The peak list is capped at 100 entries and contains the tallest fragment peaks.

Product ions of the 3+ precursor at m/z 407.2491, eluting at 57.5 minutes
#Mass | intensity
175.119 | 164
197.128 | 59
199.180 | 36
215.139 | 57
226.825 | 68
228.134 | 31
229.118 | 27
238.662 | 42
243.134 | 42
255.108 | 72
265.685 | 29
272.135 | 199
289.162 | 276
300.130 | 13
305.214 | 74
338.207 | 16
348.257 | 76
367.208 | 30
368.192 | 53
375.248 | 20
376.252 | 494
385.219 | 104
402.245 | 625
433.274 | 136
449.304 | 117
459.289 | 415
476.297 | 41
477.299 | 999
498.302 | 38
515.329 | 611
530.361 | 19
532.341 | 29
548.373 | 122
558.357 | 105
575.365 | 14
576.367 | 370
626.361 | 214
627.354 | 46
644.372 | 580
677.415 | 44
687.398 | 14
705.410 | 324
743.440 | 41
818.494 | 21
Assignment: (tmtpro)-ATVELLNR
Confidence in the match: 0.99
Explained intensity: 90%; Bonds covered: 7 of 7; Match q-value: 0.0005; Observed mass: 1218.725 Da; Stretches of unproven order: none
Fragment matches: y1 175.119 | int(EL-CO) 215.139 | int(LN) 228.134 | int(VE) 229.118 | int(EL) 243.134 | y2-NH3 272.135 | y2 289.162 | whole tag 305.214 | a1 348.257 | b1 376.252 | y3-NH3 385.219 | y3 402.245 | a2 449.304 | b2-H2O 459.289 | b2 477.299 | y4-NH3 498.302 | y4 515.329 | a3 548.373 | b3-H2O 558.357 | b3 576.367 | y5-H2O 626.361 | y5 644.372 | a4 677.415 | b4-H2O 687.398 | b4 705.410 | y6 743.440 | b5 818.494

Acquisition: Peptides were produced with trypsin as the protease. Spectrometer: Orbitrap Fusion Lumos.